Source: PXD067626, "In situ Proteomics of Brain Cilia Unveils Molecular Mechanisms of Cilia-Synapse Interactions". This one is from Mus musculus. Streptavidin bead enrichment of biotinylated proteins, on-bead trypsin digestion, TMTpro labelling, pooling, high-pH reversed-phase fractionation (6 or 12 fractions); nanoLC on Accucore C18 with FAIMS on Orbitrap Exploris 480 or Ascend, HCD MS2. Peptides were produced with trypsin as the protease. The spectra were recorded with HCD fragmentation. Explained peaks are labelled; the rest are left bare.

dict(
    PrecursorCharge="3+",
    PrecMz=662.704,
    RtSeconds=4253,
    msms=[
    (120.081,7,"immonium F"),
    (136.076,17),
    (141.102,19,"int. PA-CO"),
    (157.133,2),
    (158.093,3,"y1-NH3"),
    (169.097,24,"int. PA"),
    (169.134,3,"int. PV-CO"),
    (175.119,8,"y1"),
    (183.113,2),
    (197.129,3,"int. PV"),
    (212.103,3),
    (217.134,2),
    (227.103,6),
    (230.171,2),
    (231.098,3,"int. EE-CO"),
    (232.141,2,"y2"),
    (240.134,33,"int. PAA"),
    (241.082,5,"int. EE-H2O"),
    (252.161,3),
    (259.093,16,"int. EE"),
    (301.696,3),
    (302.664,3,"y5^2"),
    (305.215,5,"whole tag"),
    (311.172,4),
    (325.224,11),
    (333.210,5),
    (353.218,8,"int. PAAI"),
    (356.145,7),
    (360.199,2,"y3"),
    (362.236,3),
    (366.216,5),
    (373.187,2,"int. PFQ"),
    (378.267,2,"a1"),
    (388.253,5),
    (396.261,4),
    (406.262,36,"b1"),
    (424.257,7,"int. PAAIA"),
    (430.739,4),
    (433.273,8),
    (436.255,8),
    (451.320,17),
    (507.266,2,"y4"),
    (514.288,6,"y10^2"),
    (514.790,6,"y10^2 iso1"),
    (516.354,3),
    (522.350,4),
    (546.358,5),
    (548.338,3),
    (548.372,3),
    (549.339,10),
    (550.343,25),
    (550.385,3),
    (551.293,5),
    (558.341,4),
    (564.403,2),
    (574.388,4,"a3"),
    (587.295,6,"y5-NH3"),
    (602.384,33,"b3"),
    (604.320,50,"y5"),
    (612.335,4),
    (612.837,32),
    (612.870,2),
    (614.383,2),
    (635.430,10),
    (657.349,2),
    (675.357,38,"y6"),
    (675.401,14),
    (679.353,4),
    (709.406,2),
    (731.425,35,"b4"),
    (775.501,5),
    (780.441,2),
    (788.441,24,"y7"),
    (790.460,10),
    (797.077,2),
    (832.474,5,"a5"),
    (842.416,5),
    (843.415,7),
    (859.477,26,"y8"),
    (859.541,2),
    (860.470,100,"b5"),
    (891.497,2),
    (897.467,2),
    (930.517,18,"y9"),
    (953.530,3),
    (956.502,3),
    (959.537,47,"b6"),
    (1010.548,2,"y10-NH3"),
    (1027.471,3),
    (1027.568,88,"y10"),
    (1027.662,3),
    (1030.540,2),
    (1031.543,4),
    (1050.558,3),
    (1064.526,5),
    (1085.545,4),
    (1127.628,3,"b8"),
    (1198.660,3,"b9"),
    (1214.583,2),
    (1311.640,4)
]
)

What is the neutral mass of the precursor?
1985.090 Da, the result of (m/z minus 1.00728) times 3.

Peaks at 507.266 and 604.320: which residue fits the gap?
Delta = 97.054; match: proline (P) (residue mass 97.053).

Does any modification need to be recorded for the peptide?
Yes; a TMTpro tag on the N-terminus.

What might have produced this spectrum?
[+304.2071]-TPVEEVPAAIAPFQGR
Posterior probability: 99%
Could also be: nothing close

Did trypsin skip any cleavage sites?
No site was missed.

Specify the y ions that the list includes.
y1, y2, y3, y4, y5, y6, y7, y8, y9 and y10.